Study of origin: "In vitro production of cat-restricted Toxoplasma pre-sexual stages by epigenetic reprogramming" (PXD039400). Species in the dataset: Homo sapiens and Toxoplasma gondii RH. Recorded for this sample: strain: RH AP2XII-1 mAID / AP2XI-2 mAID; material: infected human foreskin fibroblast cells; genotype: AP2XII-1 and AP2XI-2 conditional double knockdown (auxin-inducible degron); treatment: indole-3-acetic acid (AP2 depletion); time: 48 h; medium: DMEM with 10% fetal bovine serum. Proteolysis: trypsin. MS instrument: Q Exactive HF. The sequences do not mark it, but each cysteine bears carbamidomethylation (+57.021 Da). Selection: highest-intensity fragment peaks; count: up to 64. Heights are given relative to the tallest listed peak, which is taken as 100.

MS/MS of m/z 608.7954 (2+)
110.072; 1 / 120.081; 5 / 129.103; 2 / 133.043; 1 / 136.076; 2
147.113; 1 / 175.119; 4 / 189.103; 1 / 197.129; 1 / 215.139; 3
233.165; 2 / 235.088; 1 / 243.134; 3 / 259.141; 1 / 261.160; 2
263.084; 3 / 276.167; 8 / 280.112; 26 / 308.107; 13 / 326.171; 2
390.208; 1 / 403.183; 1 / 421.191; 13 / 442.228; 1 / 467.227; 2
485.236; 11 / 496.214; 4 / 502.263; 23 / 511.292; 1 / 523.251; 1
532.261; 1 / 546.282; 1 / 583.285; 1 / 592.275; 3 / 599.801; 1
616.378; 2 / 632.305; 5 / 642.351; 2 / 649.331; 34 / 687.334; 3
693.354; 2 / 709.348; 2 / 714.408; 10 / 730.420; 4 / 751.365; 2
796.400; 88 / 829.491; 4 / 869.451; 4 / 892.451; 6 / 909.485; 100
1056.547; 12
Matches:
1. CFLFFPETR, 0.99
Elemental formula: C58H81N13O14S
Monoisotopic mass: 1215.5747 Da
Precursor mass error: +1.3 ppm
Matched intensity: 83%
Bond coverage: 7 of 8
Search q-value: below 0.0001
Protein match: DEAH-box RNA/DNA helicase, putative (BN1205_009850, B9QI34)
Location: 1279-1287
Species: Toxoplasma gondii
Neutral mass: 1215.576 Da
Order taken from the database: P6-E7
Annotated peaks: imm F = 120.081, a1 = 133.043, y1 = 175.119, FL-28 internal = 233.165, y2-17 = 259.141, FL internal = 261.160, y2 = 276.167, a2 = 280.112, b2 = 308.107, b3-18 = 403.183, b3 = 421.191, y4-17 = 485.236, y4 = 502.263, y5-17 = 632.305, y5 = 649.331, y6 = 796.400, y7-17 = 892.451, y7 = 909.485, y8 = 1056.547